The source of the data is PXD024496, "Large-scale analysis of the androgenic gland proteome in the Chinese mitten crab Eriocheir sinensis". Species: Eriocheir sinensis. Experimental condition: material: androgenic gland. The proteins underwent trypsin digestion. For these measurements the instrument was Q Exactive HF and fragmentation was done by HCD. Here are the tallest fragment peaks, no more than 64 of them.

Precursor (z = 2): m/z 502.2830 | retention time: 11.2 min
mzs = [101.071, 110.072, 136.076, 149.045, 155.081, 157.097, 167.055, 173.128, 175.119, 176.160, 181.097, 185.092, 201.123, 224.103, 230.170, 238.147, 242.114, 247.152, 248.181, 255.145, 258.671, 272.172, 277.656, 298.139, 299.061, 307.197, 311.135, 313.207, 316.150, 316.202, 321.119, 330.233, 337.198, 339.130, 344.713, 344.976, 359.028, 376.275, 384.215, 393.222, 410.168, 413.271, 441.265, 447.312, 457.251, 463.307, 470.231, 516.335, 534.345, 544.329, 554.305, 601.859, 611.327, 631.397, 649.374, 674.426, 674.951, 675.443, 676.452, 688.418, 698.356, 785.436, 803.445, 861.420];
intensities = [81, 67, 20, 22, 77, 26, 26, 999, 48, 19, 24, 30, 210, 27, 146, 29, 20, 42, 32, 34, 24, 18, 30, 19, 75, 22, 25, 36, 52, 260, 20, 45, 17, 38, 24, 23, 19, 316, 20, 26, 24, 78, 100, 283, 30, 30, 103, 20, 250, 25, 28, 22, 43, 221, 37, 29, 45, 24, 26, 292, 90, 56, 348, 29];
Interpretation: TVDGPSAK(tmt)
Assignment confidence: 99%
Not ruled out: none
Modified residues: a TMT 6/10/11-plex tag on K8 | Chemical formula: C40[13C]4H75N10[15N]O15 | Calculated mass: 1002.5549 Da | Precursor error: -3.4 ppm | Matched intensity: 70% | Bond coverage: 6 of 7 | Protein: Glyceraldehyde-3-phosphate dehydrogenase (D7RF64) | Protein positions: 184-191 | Measured neutral mass: 1002.551 Da
Peaks accounted for:
ion	m/z
a2	173.128
y6	803.445
y1	376.275
y5	688.418
y2	447.312
y4++	316.202
y3	534.345
y4	631.397
b2	201.123
cleaved tag	230.170
internal GP	155.081
y6-H2O	785.436
b3	316.150
internal PS	185.092
internal GPS-H2O	224.103
y6-H2O++	393.222
internal PS-CO	157.097
y5++	344.713
y4-H2O++	307.197
y3-H2O	516.335
internal GPS	242.114
b3-H2O	298.139